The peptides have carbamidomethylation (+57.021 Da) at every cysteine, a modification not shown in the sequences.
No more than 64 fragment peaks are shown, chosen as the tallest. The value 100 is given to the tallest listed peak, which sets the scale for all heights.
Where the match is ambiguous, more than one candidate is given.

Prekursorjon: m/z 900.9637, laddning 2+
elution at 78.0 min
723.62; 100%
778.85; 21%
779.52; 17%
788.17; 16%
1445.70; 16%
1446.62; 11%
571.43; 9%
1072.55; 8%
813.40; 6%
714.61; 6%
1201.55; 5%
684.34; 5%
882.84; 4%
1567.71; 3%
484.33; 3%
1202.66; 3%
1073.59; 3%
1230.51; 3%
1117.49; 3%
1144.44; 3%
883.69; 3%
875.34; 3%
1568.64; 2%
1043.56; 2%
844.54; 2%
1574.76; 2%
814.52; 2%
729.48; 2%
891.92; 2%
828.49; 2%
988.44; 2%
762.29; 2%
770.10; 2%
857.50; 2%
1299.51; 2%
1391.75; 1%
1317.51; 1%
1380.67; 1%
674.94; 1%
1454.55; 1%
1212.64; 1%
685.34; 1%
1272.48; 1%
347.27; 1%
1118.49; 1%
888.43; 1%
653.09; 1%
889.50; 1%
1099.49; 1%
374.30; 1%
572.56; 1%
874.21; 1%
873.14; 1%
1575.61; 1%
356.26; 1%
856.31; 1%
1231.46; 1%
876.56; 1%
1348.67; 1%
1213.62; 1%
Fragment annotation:
y4 484.33
y5 571.43
y6 684.34
y7 813.40
y9 1072.55
y10 1201.55
y12 1445.70
y12(2+) 723.62
y13 1574.76
y13(2+) 788.17
y14(2+) 844.54
b6 729.48
b8 988.44
b9 1117.49
b10 1230.51
b13 1567.71
y13-H2O(2+) 778.85
p-H2O(2+) 891.92
y5 M+1 572.56
y6 M+1 685.34
y7 M+1 814.52
y9 M+1 1073.59
b9 M+1 1118.49
b10 M+1 1231.46
y12 M+1 1446.62
b13 M+1 1568.64
y13 M+1 1575.61
What it could be:
  IIEPFECVEISHISK, 99%
Modified residues: only the fixed ones
Theoretical neutral mass: 1799.9128 Da
Error: +0.0 ppm
Backbone bonds with an ion: 10 of 14
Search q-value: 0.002
From protein: 26S proteasome regulatory subunit RPN6 (RPN6, Q12377)
Residues: 350-364
Species: Saccharomyces cerevisiae
Precursor neutral mass: 1799.913 Da

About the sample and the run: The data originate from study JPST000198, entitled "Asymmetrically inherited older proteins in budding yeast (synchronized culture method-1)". Species sampled: Saccharomyces cerevisiae. Sample details: material: daughter cells; treatment: alpha-factor synchronization; time: one cell cycle after G1 release; fraction: fraction 6. Digestion was done with trypsin. Data were collected on LTQ Orbitrap. The fragment scans are low resolution (about ±0.5 m/z).